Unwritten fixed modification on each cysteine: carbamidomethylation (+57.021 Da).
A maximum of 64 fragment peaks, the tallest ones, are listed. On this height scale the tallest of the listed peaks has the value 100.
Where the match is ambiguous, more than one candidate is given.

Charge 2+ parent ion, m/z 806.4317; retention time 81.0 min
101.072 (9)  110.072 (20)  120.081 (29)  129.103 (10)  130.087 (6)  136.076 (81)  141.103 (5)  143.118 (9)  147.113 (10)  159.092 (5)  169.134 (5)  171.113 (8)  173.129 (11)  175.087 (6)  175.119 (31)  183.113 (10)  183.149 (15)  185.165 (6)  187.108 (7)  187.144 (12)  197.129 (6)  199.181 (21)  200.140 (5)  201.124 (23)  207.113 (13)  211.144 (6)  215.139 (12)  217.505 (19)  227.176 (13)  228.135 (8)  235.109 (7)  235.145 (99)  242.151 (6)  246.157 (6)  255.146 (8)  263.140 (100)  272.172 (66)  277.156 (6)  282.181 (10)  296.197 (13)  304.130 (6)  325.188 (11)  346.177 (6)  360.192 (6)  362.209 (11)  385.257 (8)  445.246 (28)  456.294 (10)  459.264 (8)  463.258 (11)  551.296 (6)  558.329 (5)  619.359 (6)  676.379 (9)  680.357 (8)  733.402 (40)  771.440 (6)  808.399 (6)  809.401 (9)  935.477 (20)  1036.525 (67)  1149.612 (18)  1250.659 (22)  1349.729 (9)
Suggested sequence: YVVTITW[Oxidation]GGYAIPR 0.90
Chemical formula: C77H114N18O20; Monoisotopic mass: 1610.8457 Da; Share of listed intensity explained: 73%; Backbone bonds with an ion: 12 of 13; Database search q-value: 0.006; Protein: Filamin-C (FLNC, Q14315); Residues: 545-558; Measured neutral mass: 1610.849 Da
Matched peaks:
136.076 immonium Y
159.092 immonium W
173.129 int VT-CO
175.119 y1
183.113 int VT-H2O
183.149 int IP-CO
187.144 int TI-CO
197.129 int TI-H2O
201.124 int VT
207.113 int YA-CO
211.144 int IP
215.139 int TI
235.109 int YA
235.145 a2
255.146 y2-NH3
263.140 b2
272.172 y2
282.181 int AIP
304.130 int TW[Oxidation]
362.209 b3
385.257 y3
445.246 b4-H2O
456.294 y4
463.258 b4
558.329 b5-H2O
619.359 y5
676.379 y6
733.402 y7
935.477 y8
1036.525 y9
1149.612 y10
1250.659 y11
1349.729 y12

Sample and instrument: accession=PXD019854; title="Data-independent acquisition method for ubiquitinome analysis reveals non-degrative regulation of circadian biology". Biological source: Homo sapiens. Sample conditions: strain: U2OS; material: cells; treatment: MG132 (proteasome inhibitor); dose: 10 µM; time: 4 h; medium: DMEM with 10% fetal bovine serum; extract: diGly (K-ε-GG) antibody enrichment; fraction: pool P1. Proteins were subjected to digestion with trypsin. For these measurements the instrument was Q Exactive and fragmentation was done by HCD.